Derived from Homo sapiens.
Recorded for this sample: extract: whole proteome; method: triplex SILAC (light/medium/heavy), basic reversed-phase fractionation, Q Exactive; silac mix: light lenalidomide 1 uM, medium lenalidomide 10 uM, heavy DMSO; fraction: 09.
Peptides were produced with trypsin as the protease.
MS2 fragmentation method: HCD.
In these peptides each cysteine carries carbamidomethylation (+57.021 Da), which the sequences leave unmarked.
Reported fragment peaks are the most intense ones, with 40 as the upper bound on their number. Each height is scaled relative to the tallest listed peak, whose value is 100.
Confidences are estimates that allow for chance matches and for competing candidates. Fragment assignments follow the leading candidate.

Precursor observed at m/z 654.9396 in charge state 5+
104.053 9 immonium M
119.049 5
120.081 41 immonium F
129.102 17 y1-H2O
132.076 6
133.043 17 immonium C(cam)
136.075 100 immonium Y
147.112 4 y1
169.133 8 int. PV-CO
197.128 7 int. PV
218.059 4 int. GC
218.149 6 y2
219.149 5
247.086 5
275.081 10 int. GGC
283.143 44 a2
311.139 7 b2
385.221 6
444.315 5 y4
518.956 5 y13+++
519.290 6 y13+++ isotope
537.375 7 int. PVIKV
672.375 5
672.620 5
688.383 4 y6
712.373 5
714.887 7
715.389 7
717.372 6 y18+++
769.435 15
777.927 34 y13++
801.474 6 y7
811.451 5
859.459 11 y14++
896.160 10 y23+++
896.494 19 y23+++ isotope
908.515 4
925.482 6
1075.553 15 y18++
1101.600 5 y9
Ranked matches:
* YFGGCPVIKVPGFMYPVKEHYLEDILAK, probability 90%
Mods: only the fixed ones
Elemental formula: C156H232N34O39S2
Theoretical neutral mass: 3269.6657 Da
Precursor mass error: -1.3 ppm
Backbone bonds with an ion: 11 of 27
Protein's organism: Homo sapiens
Neutral mass: 3269.662 Da
Residues whose order the peaks leave open: Y1-F2, G3-C5, P6-V10, P11-M14, P16-E19, H20-Y21, E23-D24